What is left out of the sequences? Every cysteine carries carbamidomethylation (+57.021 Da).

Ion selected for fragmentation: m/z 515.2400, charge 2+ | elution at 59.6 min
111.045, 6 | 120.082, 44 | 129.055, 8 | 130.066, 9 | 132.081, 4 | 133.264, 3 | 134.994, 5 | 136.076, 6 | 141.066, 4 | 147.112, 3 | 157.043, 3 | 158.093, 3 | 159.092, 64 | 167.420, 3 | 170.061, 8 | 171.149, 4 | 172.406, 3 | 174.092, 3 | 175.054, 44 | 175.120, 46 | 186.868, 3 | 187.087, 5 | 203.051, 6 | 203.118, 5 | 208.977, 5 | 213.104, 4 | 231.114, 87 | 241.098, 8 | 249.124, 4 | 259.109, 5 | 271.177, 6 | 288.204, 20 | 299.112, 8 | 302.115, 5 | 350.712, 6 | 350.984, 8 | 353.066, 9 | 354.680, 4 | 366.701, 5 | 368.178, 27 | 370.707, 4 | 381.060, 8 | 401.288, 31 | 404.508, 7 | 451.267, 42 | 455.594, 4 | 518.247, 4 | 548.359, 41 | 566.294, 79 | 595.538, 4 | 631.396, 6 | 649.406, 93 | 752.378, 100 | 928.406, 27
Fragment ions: 175.120 y1 +R; 288.204 y2 +I; 451.267 y3 +Y; 566.294 y4 +D; 752.378 y5 +W; 158.093 y1-NH3; 271.177 y2-NH3; 368.178 y5-NH3²⁺; 302.115 int WD; 120.082 imm. F; 136.076 imm. Y; 159.092 imm. W
Hits: {"[+43.0058]-SFWDYIR": "strong, 90%"}
PTMs: carbamylation on the N-terminus
Calculated monoisotopic mass: 1028.4716 Da
Error: -6.0 ppm
Intensity explained: 47%
Protein: RUN domain-containing protein 3B (RUNDC3B, Q96NL0)
Measured neutral mass: 1028.465 Da

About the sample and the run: Sample source (organism): Homo sapiens. The protein sample was treated with trypsin for digestion. Fragmentation method: HCD.